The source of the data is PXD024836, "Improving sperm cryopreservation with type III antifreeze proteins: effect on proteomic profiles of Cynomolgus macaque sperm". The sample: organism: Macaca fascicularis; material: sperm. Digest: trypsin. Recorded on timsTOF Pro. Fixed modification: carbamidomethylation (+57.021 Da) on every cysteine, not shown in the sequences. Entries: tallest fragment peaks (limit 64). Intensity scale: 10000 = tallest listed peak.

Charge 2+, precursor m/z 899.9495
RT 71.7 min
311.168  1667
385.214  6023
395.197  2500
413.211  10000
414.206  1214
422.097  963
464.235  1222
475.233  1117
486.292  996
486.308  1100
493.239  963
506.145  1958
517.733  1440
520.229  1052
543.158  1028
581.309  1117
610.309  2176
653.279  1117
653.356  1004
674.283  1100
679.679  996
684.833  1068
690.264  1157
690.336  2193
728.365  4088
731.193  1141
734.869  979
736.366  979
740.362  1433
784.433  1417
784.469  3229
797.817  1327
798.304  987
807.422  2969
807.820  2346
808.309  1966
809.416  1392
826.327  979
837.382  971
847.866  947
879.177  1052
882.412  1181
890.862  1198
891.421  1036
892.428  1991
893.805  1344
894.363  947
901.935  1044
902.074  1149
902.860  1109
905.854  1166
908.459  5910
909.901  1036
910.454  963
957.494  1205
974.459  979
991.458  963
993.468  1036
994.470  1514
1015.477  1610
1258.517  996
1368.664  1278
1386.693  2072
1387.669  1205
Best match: AGGAGVPAFYTPTGYGTLV
Certainty: probable
Formula: C84H123N19O25
Precursor mass error: -5.2 ppm
Share of listed intensity explained: 36%
Precursor neutral mass: 1797.884 Da
Residues whose order the peaks leave open: A1-V6, P7-A8, P12-V19
Interpreted peaks:
807.422: y8
908.459: y9 +T
1386.693: y13
413.211: b6
581.309: b8 +PA
728.365: b9 +F
891.421: b10 +Y
1368.664: y13-H2O
395.197: b6-H2O
974.459: b11-H2O
385.214: a6